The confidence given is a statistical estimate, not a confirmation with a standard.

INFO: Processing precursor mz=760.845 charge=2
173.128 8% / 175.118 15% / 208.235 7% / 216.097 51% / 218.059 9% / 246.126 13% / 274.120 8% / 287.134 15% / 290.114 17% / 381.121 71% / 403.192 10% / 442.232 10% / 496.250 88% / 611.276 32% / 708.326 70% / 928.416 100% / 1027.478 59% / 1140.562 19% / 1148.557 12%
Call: YGC[Carbamidomethyl]IVGYPDGTYR
Estimated confidence: 99%
Calculated monoisotopic mass: 1519.6766 Da
Backbone bonds with an ion: 7 of 12
Residues the ladder does not order: Y1-C3, G6-Y7, G10-Y12
Assigned peaks: 175.118 y(1), 218.059 internal-GC[Carbamidomethyl], 246.126 internal-C[Carbamidomethyl]I-CO, 274.120 internal-C[Carbamidomethyl]I, 381.121 b(3), 496.250 y(4), 611.276 y(5), 708.326 y(6), 928.416 y(8), 1027.478 y(9), 1140.562 y(10)

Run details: Experimental condition: organism: Trichodesmium; material: colonies of mixed morphology; setting: open ocean surface, subtropical Atlantic; extract: SDS protein extract, tryptic digest. Proteolysis: trypsin. Mass spectrometer: Q Exactive HF.